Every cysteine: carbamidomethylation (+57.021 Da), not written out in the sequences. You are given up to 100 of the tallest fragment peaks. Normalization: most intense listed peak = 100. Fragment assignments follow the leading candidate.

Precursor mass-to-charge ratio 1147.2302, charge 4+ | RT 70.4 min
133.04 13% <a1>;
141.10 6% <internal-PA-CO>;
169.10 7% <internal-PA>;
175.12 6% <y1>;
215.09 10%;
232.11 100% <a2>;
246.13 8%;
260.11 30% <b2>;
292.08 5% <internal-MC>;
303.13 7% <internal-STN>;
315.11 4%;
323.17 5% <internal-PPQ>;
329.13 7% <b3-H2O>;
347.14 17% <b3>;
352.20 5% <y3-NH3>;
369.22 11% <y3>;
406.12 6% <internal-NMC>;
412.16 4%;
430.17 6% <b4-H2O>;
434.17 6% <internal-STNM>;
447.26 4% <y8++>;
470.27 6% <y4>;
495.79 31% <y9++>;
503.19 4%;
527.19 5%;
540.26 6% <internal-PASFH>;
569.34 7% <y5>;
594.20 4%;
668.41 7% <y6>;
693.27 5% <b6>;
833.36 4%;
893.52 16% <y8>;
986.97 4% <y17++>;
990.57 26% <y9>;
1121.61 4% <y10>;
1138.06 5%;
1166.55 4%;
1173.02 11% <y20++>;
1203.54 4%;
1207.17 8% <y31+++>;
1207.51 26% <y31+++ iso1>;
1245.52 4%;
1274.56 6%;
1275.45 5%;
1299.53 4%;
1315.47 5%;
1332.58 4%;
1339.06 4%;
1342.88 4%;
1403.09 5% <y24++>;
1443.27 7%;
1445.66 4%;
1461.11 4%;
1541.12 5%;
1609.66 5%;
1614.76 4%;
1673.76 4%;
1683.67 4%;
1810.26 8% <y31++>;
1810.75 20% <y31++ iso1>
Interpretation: CVSTNMCIPASFHCDEESDCPDRSDEFGCMPPQVVTPPR selected as M+1, probability 0.90
Modified residues: only the fixed ones | Elemental formula: C187H286N54O67S7 | Explained intensity: 78% | From protein: Basement membrane-specific heparan sulfate proteoglycan core protein (HSPG2, P98160) | Position in protein: 375-413 | Species: Homo sapiens | Order taken from the database: C1-V2, T4-M6, C7-I8, P9-D15, E16-D19, C20-D22, R23-C29, P32-Q33

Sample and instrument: The sample originates from Homo sapiens. Conditions of this sample: clinical group: histologically normal; time: adult; material: gallbladder; extract: basic reversed-phase peptide fractionation; method: basic reversed-phase fractionation, LTQ Orbitrap Elite; fraction: 12. enzyme=trypsin. Fragment ions were generated by HCD.